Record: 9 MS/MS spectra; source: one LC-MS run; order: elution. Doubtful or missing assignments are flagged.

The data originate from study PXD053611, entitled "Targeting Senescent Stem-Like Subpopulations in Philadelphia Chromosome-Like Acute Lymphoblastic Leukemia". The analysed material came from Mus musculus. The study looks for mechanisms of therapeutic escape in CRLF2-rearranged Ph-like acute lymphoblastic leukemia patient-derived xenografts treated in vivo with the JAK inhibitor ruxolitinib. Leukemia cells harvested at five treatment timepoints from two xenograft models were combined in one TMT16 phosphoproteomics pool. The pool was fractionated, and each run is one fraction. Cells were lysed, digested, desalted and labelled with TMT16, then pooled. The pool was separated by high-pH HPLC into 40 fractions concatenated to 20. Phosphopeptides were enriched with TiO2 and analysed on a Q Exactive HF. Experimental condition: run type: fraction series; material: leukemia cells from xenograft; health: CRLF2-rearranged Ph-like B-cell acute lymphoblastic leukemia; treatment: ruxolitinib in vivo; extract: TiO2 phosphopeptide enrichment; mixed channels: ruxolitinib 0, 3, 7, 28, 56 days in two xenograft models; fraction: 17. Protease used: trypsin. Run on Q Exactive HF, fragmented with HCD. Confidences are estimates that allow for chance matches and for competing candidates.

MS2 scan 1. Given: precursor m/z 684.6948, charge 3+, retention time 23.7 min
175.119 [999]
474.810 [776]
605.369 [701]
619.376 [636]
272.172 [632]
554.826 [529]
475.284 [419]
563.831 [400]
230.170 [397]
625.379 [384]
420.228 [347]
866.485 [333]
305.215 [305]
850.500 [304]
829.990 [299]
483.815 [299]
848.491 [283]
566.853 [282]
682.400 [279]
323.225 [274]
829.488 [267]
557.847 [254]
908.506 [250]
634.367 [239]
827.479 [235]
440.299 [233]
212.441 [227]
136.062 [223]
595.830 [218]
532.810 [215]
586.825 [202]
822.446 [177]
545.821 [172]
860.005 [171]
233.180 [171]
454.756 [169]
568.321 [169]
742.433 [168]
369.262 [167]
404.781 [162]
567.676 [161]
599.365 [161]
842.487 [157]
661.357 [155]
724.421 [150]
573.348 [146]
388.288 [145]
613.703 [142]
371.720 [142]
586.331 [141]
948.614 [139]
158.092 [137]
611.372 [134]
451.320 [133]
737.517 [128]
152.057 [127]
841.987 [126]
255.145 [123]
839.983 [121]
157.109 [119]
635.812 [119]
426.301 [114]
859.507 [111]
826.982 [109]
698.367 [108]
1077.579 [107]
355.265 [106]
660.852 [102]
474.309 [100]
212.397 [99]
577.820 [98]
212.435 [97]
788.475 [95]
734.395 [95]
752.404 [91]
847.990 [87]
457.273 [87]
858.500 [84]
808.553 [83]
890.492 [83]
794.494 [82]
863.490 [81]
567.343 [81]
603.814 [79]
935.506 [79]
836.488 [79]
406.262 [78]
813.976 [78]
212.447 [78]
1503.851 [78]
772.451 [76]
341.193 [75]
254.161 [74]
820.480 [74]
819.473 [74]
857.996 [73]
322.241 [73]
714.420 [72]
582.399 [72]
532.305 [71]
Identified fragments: 175.12 is y1, 742.43 is y6, 371.72 is y6^2+, 737.52 is b1, 369.26 is b1^2+, 808.55 is b2, 404.78 is b2^2+, 440.30 is b3^2+, 157.11 is y1-H2O, 158.09 is y1-NH3, 724.42 is y6-H2O, 908.51 is y8-H3PO4, 454.76 is y8-H3PO4^2+, 948.61 is b4-H3PO4, 474.81 is b4-H3PO4^2+, 890.49 is b11-H3PO4^2+, 305.22 is intact tag
Call: (tmtpro)-K(tmtpro)AAS(ph)PS(ph)PQSVRR
Chance of being right: 0.90
Alternatives: (tmtpro)-K(tmtpro)AAS(ph)PSPQS(ph)VRR (0.05)
Chemical formula: C69[13C]14H146N22[15N]4O29P2 | Share of listed intensity explained: 22% | Bonds covered: 5 of 11 | Source protein: Serine/arginine repetitive matrix protein 1 (Srrm1, E9QKA4) | Neutral mass: 2051.063 Da

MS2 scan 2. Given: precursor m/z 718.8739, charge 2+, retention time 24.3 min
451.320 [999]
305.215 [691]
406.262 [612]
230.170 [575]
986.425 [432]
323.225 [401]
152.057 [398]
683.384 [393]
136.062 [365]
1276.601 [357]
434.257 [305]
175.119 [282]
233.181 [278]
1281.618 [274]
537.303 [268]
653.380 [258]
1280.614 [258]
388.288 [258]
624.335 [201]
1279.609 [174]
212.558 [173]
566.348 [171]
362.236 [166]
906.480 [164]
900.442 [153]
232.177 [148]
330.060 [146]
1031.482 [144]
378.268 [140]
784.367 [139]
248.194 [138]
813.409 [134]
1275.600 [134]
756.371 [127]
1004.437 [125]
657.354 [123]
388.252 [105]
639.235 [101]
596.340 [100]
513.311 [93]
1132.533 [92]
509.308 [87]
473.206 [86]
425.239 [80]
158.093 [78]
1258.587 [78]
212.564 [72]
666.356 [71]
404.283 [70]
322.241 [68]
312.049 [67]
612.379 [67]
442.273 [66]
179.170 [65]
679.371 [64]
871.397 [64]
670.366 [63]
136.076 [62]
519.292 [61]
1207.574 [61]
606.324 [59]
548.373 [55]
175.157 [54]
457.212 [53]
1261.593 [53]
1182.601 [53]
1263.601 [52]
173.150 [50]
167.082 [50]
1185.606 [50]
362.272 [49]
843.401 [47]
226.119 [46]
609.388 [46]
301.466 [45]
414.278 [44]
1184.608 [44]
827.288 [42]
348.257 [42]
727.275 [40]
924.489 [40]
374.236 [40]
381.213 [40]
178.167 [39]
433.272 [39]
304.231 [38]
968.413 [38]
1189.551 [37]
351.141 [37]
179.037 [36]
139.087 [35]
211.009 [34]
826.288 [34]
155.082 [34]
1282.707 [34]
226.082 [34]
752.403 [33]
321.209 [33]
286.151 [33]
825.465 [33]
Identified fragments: 451.32 is y1, 566.35 is y2, 653.38 is y3, 813.41 is y4, 900.44 is y5, 1031.48 is y6, 406.26 is b1, 537.30 is b2, 624.34 is b3, 784.37 is b4, 871.40 is b5, 986.43 is b6, 519.29 is b2-H2O, 606.32 is b3-H2O, 968.41 is b6-H2O, 378.27 is a1, 509.31 is a2, 596.34 is a3, 756.37 is a4, 843.40 is a5, 305.22 is intact tag
Call: (tmtpro)-TMSC(cam)SDK(tmtpro)
Chance of being right: 0.99
Chemical formula: C46[13C]14H103N11[15N]4O20S2 | Share of listed intensity explained: 36% | Bonds covered: 6 of 6 | Neutral mass: 1435.733 Da

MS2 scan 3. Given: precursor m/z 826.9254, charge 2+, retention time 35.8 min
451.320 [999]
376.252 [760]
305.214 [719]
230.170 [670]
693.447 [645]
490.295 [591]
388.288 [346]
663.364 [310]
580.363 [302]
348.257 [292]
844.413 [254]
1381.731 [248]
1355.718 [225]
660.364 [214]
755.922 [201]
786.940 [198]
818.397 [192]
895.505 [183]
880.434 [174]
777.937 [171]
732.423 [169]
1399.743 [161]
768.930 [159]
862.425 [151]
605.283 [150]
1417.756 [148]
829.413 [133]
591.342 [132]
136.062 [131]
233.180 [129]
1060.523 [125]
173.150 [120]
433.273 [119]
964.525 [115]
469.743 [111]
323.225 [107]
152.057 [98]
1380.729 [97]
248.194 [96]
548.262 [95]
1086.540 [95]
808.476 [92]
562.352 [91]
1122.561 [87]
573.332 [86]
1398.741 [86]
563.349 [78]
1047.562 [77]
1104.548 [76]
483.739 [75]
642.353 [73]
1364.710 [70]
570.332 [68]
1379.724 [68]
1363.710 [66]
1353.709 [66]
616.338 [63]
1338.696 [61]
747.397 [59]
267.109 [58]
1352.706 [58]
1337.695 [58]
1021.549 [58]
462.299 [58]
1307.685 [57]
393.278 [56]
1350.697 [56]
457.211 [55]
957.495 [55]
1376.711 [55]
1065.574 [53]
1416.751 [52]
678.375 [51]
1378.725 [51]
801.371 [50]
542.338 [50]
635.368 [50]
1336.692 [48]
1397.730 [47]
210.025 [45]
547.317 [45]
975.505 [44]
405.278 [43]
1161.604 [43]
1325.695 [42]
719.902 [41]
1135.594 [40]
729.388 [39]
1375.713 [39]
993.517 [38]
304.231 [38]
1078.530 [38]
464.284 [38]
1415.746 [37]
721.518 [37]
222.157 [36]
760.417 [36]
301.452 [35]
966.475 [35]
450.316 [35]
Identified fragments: 451.32 is y1, 580.36 is y2, 693.45 is y3, 808.48 is y4, 895.51 is y5, 376.25 is b1, 490.30 is b2, 591.34 is b3, 562.35 is y2-H2O, 964.53 is y6-H3PO4, 1065.57 is y7-H3PO4, 573.33 is b3-H2O, 660.36 is b4-H3PO4, 747.40 is b5-H3PO4, 862.43 is b6-H3PO4, 975.51 is b7-H3PO4, 1104.55 is b8-H3PO4, 348.26 is a1, 462.30 is a2, 563.35 is a3, 777.94 is precursor-H3PO4^2+, 305.21 is intact tag
Call: (tmtpro)-ANTS(ph)SDLEK(tmtpro)
Chance of being right: 0.60
Alternatives: (tmtpro)-ANTSS(ph)DLEK(tmtpro) (0.35)
Source protein: E3 SUMO-protein ligase RanBP2 (Ranbp2, Q9ERU9) | Neutral mass: 1651.836 Da

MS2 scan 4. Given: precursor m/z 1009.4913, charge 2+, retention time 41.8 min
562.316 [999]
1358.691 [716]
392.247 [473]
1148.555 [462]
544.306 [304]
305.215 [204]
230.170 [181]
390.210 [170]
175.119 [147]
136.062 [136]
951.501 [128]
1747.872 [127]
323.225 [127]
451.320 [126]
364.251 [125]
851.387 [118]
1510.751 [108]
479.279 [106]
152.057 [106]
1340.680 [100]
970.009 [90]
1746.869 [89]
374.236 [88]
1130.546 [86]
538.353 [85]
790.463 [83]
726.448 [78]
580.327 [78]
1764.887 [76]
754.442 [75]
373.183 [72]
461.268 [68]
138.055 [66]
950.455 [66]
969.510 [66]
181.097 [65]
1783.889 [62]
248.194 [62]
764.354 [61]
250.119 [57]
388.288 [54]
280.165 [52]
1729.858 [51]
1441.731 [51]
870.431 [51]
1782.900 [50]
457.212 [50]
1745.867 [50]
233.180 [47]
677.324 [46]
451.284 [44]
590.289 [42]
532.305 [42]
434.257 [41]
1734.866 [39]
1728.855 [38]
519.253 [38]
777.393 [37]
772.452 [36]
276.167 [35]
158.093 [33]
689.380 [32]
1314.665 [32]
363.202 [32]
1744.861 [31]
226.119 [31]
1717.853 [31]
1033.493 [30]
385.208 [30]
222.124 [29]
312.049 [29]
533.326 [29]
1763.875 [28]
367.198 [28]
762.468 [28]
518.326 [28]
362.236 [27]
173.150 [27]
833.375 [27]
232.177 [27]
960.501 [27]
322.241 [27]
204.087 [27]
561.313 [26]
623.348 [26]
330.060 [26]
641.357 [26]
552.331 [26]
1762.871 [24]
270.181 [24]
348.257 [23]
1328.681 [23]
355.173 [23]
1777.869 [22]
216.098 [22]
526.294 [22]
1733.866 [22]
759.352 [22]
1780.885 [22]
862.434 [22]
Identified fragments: 175.12 is y1, 276.17 is y2, 390.21 is y3, 519.25 is y4, 590.29 is y5, 677.32 is y6, 764.35 is y7, 851.39 is y8, 950.46 is y9, 1148.56 is y11, 1358.69 is y13, 392.25 is b1, 479.28 is b2, 870.43 is b5, 158.09 is y1-NH3, 373.18 is y3-NH3, 833.38 is y8-H2O, 1033.49 is y10-H2O, 1130.55 is y11-H2O, 1340.68 is y13-H2O, 1441.73 is y14-H3PO4, 461.27 is b2-H2O, 562.32 is b3-H3PO4, 772.45 is b5-H3PO4, 364.25 is a1, 451.28 is a2, 960.50 is precursor-H3PO4^2+, 216.10 is int NT, 385.21 is int PTVS, 305.22 is intact tag
Call: (tmtpro)-SST(ph)PLPTVSSSAENTR
Chance of being right: 0.98
Chemical formula: C74[13C]7H138N21[15N]2O34P | Share of listed intensity explained: 53% | Bonds covered: 13 of 15 | Source protein: Lamina-associated polypeptide 2, isoforms alpha/zeta (Tmpo, Q61033) | Neutral mass: 2016.968 Da

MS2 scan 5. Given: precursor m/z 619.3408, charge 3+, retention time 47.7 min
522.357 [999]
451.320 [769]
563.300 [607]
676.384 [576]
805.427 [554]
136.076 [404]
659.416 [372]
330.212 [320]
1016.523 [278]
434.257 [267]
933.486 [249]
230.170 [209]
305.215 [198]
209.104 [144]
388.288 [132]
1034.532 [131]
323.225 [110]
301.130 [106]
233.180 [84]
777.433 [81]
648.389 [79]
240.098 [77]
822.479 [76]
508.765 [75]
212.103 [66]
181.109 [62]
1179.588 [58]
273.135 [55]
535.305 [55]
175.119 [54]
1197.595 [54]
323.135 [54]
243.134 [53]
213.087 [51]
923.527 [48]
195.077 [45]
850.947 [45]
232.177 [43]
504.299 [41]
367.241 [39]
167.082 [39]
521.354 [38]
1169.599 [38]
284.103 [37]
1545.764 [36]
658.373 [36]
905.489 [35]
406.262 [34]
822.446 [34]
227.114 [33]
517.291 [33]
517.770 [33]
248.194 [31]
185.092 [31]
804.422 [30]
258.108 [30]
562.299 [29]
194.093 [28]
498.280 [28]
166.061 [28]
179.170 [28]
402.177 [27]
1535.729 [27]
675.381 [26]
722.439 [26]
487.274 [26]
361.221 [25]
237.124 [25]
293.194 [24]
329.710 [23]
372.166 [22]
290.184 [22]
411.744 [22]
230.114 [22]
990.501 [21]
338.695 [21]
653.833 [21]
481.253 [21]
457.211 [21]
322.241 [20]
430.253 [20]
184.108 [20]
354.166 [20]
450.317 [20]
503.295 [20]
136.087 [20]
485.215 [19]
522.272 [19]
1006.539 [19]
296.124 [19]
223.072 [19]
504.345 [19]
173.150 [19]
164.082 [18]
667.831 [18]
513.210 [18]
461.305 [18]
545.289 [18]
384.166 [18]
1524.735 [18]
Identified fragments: 451.32 is y1, 522.36 is y2, 659.42 is y3, 330.21 is y3^2+, 822.48 is y4, 411.74 is y4^2+, 923.53 is y5, 434.26 is b1, 563.30 is b2, 676.38 is b3, 805.43 is b4, 933.49 is b5, 1034.53 is b6, 1197.60 is b7, 667.83 is b8^2+, 504.35 is y2-H2O, 517.29 is y6-H2O^2+, 545.29 is b2-H2O, 658.37 is b3-H2O, 1016.52 is b6-H2O, 1179.59 is b7-H2O, 406.26 is a1, 535.31 is a2, 648.39 is a3, 777.43 is a4, 905.49 is a5, 1006.54 is a6, 1169.60 is a7, 181.11 is int HA-CO, 209.10 is int HA, 212.10 is int QT-H2O, 230.11 is int QT, 240.10 is int EQ-H2O, 243.13 is int EL, 258.11 is int EQ, 273.14 is int YH-CO, 301.13 is int YH, 372.17 is int YHA, 384.17 is int TYH-H2O, 402.18 is int TYH, 136.08 is immonium Y, 305.22 is intact tag
Call: (tmtpro)-EELEQTYHAK(tmtpro)
Chance of being right: 0.99
Chemical formula: C70[13C]14H132N16[15N]4O26 | Share of listed intensity explained: 77% | Bonds covered: 9 of 9 | Source protein: Lamin-B1 (Lmnb1, P14733) | Neutral mass: 1855.001 Da

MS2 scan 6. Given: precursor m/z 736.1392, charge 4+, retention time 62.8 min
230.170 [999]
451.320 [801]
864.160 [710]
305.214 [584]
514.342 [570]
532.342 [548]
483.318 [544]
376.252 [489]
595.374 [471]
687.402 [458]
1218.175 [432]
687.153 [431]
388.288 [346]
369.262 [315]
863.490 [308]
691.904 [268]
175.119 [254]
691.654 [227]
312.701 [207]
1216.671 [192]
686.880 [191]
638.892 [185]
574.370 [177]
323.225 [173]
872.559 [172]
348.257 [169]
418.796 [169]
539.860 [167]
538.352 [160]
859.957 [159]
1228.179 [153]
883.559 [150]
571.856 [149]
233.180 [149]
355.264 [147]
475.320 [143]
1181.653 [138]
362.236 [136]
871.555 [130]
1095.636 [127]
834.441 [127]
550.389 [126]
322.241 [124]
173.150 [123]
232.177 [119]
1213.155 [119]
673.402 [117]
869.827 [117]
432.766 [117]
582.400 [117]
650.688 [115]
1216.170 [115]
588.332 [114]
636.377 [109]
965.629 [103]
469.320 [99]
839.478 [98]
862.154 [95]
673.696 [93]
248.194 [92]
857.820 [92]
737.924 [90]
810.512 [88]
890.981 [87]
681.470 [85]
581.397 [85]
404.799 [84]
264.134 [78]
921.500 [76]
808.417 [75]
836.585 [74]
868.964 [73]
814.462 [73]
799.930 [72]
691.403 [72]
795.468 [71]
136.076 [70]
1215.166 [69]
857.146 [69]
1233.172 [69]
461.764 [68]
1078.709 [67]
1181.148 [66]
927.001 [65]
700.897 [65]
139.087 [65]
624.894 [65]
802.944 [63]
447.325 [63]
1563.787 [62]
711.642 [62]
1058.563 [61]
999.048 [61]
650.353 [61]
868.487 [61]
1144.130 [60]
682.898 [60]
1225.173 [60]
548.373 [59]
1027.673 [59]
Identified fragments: 451.32 is y1, 538.35 is y2, 595.37 is y3, 1027.67 is y4, 514.34 is y4^2+, 571.86 is y5^2+, 636.38 is y6^2+, 700.90 is y7^2+, 369.26 is b1^2+, 836.59 is b2, 418.80 is b2^2+, 965.63 is b3, 483.32 is b3^2+, 1078.71 is b4, 539.86 is b4^2+, 799.93 is y9-H3PO4^2+, 574.37 is b5-H3PO4^2+, 638.89 is b6-H3PO4^2+, 711.64 is precursor-H3PO4^4+, 305.21 is intact tag
Call: (tmtpro)-K(tmtpro)VELS(ph)ES(ph)EEDK(tmtpro)GSK(tmtpro)
Chance of being right: 0.99
Chemical formula: C96[13C]28H211N21[15N]8O46P2 | Share of listed intensity explained: 28% | Bonds covered: 11 of 13 | Source protein: Serine/arginine repetitive matrix protein 1 (Srrm1, Q52KI8) | Neutral mass: 2940.528 Da

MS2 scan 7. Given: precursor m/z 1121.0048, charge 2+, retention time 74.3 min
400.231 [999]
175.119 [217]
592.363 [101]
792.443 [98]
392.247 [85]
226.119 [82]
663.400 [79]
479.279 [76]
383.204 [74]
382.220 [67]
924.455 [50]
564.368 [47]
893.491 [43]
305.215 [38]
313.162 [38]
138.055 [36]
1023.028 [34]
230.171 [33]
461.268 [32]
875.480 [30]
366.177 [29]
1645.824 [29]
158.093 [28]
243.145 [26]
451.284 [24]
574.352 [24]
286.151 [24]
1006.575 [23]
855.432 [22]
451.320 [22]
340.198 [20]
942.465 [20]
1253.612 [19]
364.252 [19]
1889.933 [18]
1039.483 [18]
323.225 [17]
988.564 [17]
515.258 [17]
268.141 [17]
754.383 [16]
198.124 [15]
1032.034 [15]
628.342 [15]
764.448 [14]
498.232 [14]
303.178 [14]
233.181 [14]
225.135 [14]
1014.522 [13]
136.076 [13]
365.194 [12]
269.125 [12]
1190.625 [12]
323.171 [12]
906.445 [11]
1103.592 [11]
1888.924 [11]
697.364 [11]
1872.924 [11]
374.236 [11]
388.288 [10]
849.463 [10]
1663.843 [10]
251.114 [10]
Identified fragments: 175.12 is y1, 303.18 is y2, 400.23 is y3, 515.26 is y4, 628.34 is y5, 392.25 is b1, 479.28 is b2, 592.36 is b3, 663.40 is b4, 792.44 is b5, 893.49 is b6, 1006.58 is b7, 158.09 is y1-NH3, 286.15 is y2-NH3, 382.22 is y3-H2O, 383.20 is y3-NH3, 498.23 is y4-NH3, 697.36 is y6-H3PO4, 754.38 is y7-H3PO4, 855.43 is y8-H3PO4, 461.27 is b2-H2O, 574.35 is b3-H2O, 875.48 is b6-H2O, 988.56 is b7-H2O, 1103.59 is b8-H2O, 1190.63 is b9-H3PO4, 364.25 is a1, 451.28 is a2, 564.37 is a3, 764.45 is a5, 198.12 is int PQ-CO, 226.12 is int PQ, 305.22 is intact tag
Call: (tmtpro)-SSLAETLDS(ph)TGS(ph)LDPQR
Chance of being right: 0.75
Alternatives: (tmtpro)-SSLAET(ph)LDSTGS(ph)LDPQR (0.20)
Source protein: Solute carrier family 23 member 2 (Slc23a2, Q9EPR4) | Neutral mass: 2239.995 Da

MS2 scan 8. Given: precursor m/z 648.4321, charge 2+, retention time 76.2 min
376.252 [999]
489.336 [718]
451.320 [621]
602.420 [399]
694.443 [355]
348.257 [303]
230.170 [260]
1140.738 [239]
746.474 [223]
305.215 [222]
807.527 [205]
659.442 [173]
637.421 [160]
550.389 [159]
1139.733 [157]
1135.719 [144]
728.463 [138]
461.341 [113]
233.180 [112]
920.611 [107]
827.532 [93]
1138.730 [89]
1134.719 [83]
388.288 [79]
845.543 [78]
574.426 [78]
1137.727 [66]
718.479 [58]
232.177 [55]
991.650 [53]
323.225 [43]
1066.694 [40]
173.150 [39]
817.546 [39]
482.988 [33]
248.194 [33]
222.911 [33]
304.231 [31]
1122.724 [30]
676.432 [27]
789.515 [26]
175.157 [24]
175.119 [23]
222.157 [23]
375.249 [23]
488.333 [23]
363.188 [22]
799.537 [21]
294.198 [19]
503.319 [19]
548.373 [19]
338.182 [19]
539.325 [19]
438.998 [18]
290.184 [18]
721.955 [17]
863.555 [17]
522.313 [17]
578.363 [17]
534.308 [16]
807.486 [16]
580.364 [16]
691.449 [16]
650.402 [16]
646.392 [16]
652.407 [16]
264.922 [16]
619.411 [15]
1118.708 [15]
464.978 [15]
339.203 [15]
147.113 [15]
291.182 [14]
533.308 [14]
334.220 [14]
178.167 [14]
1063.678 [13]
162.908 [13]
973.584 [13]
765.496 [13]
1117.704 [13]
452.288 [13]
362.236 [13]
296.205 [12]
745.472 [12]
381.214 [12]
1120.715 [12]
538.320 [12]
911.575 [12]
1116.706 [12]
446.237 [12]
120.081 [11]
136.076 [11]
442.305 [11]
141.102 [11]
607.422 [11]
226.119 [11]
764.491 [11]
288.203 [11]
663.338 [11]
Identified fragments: 451.32 is y1, 550.39 is y2, 637.42 is y3, 694.44 is y4, 807.53 is y5, 920.61 is y6, 376.25 is b1, 489.34 is b2, 602.42 is b3, 659.44 is b4, 746.47 is b5, 845.54 is b6, 619.41 is y3-H2O, 676.43 is y4-H2O, 789.52 is y5-H2O, 728.46 is b5-H2O, 827.53 is b6-H2O, 348.26 is a1, 461.34 is a2, 574.43 is a3, 718.48 is a5, 817.55 is a6, 305.22 is intact tag
Call: (tmtpro)-ALLGSVK(tmtpro)
Chance of being right: 0.99
Chemical formula: C47[13C]14H108N10[15N]4O15 | Share of listed intensity explained: 68% | Bonds covered: 6 of 6 | Source protein: 116 kDa U5 small nuclear ribonucleoprotein component (Eftud2, O08810) | Neutral mass: 1294.850 Da

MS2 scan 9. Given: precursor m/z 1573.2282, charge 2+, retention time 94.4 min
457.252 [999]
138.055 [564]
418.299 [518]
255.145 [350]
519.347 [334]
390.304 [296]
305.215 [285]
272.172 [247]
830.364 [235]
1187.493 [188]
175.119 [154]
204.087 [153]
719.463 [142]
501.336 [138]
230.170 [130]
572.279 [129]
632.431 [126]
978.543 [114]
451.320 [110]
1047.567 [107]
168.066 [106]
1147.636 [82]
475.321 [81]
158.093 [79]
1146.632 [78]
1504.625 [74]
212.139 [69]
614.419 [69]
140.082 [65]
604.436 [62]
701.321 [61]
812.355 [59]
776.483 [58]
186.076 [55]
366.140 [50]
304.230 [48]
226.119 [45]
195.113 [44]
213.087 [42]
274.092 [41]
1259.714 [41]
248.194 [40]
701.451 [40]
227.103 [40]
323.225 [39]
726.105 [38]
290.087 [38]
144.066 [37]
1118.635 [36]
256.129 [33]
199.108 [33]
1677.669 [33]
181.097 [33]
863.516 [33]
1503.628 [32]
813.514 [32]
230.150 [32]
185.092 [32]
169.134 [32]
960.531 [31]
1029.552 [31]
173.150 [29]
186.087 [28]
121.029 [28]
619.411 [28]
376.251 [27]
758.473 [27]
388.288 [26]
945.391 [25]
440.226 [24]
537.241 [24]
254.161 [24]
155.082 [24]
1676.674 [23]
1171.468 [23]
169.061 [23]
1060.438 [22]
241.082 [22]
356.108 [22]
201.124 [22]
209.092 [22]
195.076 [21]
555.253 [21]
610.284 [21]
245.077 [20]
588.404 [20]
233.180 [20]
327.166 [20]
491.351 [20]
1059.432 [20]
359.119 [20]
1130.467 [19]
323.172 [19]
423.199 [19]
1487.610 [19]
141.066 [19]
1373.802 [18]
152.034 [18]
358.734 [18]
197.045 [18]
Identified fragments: 175.12 is y1, 272.17 is y2, 457.25 is y4, 572.28 is y5, 701.32 is y6, 830.36 is y7, 945.39 is y8, 1059.43 is y9, 1130.47 is y10, 1187.49 is y11, 1503.63 is y14, 418.30 is b1, 519.35 is b2, 632.43 is b3, 719.46 is b4, 776.48 is b5, 863.52 is b6, 978.54 is b7, 158.09 is y1-NH3, 254.16 is y2-H2O, 255.15 is y2-NH3, 440.23 is y4-NH3, 555.25 is y5-NH3, 812.36 is y7-H2O, 501.34 is b2-H2O, 614.42 is b3-H2O, 701.45 is b4-H2O, 758.47 is b5-H2O, 960.53 is b7-H2O, 1047.57 is b8-H3PO4, 1146.63 is b9-H3PO4, 1259.71 is b10-H3PO4, 390.30 is a1, 491.35 is a2, 604.44 is a3, 186.09 is int AN, 201.12 is int LS, 226.12 is int QP, 245.08 is int DE, 359.12 is int NDE, 305.22 is intact tag, 1060.44 is y9 iso1, 1147.64 is b9-H3PO4 iso1
Call: (tmtpro)-LTLSGSDS(ph)VILGDTTNGANDEEDGQPR
Chance of being right: 0.99
Chemical formula: C119[13C]7H207N34[15N]2O55P | Share of listed intensity explained: 66% | Bonds covered: 18 of 26 | Source protein: Serine incorporator 3 (Serinc3, Q9QZI9) | Neutral mass: 3144.442 Da